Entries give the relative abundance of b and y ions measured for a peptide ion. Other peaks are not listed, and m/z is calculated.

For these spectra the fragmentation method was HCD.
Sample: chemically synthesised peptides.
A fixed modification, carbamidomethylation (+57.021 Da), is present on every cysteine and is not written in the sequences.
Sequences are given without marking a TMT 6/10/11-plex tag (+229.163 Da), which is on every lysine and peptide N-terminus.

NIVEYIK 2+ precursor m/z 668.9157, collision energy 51
344.213; 999 = b1
376.276; 180 = y1
457.297; 340 = b2
489.360; 50 = y2
556.366; 170 = b3
652.423; 30 = y3
685.408; 130 = b4

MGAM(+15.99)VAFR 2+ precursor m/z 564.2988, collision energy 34
175.119; 999 = y1
322.187; 80 = y2
361.211; 300 = b1
393.224; 60 = y3
418.232; 110 = b2
489.269; 300 = b3
492.293; 110 = y4
636.305; 330 = b4
735.373; 230 = b5
767.387; 130 = y7
806.410; 270 = b6
953.479; 90 = b7

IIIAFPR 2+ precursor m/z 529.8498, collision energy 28
175.119; 273 = y1
272.172; 189 = y2
343.254; 799 = b1
419.240; 63 = y3
456.338; 347 = b2
490.277; 189 = y4
569.422; 273 = b3
603.361; 326 = y5
640.460; 673 = b4
716.445; 831 = y6
787.528; 999 = b5
884.581; 63 = b6

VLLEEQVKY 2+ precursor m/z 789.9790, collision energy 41
329.239; 999 = b1
442.323; 889 = b2
539.339; 559 = y2
555.407; 450 = b3
638.407; 280 = y3
684.449; 519 = b4
699.442; 60 = b8²⁺
766.466; 160 = y4
813.492; 450 = b5
895.509; 150 = y5
941.551; 490 = b6
1024.551; 150 = y6
1040.619; 150 = b7
1137.635; 130 = y7
1250.719; 120 = y8

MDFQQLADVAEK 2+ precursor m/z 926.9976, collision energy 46
361.211; 220 = b1
376.276; 280 = y1
476.238; 999 = b2
505.318; 100 = y2
576.355; 110 = y3
623.306; 240 = b3
675.424; 90 = y4
751.365; 290 = b4
790.451; 30 = y5
861.488; 30 = y6
879.423; 210 = b5
992.507; 50 = b6
1063.544; 20 = b7
1178.571; 80 = b8

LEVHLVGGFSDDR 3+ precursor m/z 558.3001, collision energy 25
175.119; 90 = y1
290.146; 270 = y2
343.254; 10 = b1
354.716; 999 = b4²⁺
411.258; 749 = b5²⁺
460.792; 320 = b6²⁺
472.297; 100 = b2
483.238; 40 = y9²⁺
492.205; 40 = y4
517.813; 60 = b8²⁺
551.767; 30 = y10²⁺
571.365; 250 = b3
591.348; 30 = b9²⁺
601.302; 80 = y11²⁺
639.273; 40 = y5
692.377; 300 = b11²⁺
696.295; 110 = y6
708.424; 210 = b4
749.891; 60 = b12²⁺
753.316; 659 = y7
821.508; 20 = b5
852.385; 500 = y8
920.577; 10 = b6
965.469; 140 = y9

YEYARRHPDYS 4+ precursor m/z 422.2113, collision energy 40
106.050; 529 = y1
269.113; 40 = y2
356.864; 60 = b6³⁺
402.551; 50 = b7³⁺
434.902; 130 = b8³⁺
456.742; 80 = b5²⁺
473.244; 999 = b9³⁺
522.276; 450 = b2
534.793; 330 = b6²⁺
651.849; 20 = b8²⁺
685.339; 100 = b3
756.377; 50 = b4
912.478; 40 = b5

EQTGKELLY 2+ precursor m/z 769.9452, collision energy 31
182.081; 10 = y1
295.165; 10 = y2
359.213; 140 = b1
487.271; 90 = b2
501.803; 80 = b5²⁺
566.324; 529 = b6²⁺
588.319; 90 = b3
622.866; 859 = b7²⁺
645.341; 30 = b4
679.408; 999 = b8²⁺
894.550; 30 = y5
951.571; 90 = y6
1002.598; 20 = b5
1052.619; 110 = y7
1180.677; 150 = y8
1244.725; 20 = b7

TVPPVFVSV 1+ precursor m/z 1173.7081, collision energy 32
331.218; 400 = b1
430.286; 999 = b2
527.339; 60 = b3
647.376; 40 = y6
723.460; 160 = b5
744.429; 949 = y7
843.497; 20 = y8
870.529; 160 = b6
969.597; 110 = b7
1056.629; 30 = b8